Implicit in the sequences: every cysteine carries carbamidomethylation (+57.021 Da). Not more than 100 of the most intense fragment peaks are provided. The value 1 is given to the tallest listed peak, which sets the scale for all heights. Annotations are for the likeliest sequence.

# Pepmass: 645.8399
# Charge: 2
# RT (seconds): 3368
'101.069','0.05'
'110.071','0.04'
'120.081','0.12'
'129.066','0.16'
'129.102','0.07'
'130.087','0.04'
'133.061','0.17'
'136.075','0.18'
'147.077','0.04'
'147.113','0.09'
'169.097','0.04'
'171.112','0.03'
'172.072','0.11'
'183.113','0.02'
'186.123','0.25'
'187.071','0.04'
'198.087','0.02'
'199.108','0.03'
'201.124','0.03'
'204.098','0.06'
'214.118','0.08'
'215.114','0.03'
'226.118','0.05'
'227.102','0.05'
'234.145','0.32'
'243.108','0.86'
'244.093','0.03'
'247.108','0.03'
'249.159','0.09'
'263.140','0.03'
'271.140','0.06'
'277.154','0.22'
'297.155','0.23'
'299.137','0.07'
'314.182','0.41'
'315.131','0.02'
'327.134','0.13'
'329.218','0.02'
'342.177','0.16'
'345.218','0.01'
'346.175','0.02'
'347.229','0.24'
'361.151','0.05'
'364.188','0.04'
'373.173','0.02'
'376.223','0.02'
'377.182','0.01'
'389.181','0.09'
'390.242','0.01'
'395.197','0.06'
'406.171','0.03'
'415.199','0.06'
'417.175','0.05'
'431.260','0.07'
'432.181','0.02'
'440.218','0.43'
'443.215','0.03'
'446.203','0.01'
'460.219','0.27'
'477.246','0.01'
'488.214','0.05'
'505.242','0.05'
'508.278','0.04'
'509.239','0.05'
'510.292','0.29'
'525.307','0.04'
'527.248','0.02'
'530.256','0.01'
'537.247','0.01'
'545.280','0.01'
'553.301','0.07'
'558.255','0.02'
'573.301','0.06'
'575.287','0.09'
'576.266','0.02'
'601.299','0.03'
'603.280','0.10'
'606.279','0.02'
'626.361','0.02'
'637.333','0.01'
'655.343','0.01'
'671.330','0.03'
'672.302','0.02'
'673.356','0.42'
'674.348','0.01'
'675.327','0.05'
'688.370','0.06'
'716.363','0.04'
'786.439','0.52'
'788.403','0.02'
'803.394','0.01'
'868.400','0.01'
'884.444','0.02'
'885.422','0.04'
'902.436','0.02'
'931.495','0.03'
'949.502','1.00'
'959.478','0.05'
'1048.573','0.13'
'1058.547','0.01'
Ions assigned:
mz,ion
147.113,y1
234.145,y2
347.229,y3
510.292,y4
673.356,y5
786.439,y6
949.502,y7
1048.573,y8
129.066,b2
243.108,b3
342.177,b4
505.242,b5
129.102,y1-H2O
130.087,y1-NH3
329.218,y3-H2O
655.343,y5-H2O
931.495,y7-H2O
573.301,y9-NH3 2+
488.214,b5-NH3
601.299,b6-NH3
101.069,a2
215.114,a3
314.182,a4
477.246,a5
637.333,prec-NH3 2+
172.072,internal-GN
183.113,internal-LS-H2O
186.123,internal-NV-CO
201.124,internal-LS
214.118,internal-NV
249.159,internal-YL-CO
263.140,internal-VY
271.140,internal-GNV
277.154,internal-YL
299.137,internal-YY-CO
327.134,internal-YY
346.175,internal-YLS-H2O
364.188,internal-YLS
376.223,internal-VYL
377.182,internal-NVY
440.218,internal-YLY
527.248,internal-YYLS
553.301,internal-LYYL
603.280,internal-YLYY
136.075,imm Y
Possible peptides:
1) AGNVYLYYLSK, probability 0.99
Modified residues: none
Molecular formula: C62H91N13O17
Calculated monoisotopic mass: 1289.6656 Da
Precursor mass error: -0.3 ppm
Precursor neutral mass: 1289.665 Da
Order taken from the database: A1-G2

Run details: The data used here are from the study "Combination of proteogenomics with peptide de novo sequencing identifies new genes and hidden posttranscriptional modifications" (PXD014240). Source species: Sordaria macrospora. Conditions of this sample: strain: R19027 (wild type); genotype: wild type; genome: PRJNA391581; material: mycelium; time: 7 days; medium: BMM liquid medium; method: trypsin digestion, pH 8. Protein cleavage by trypsin.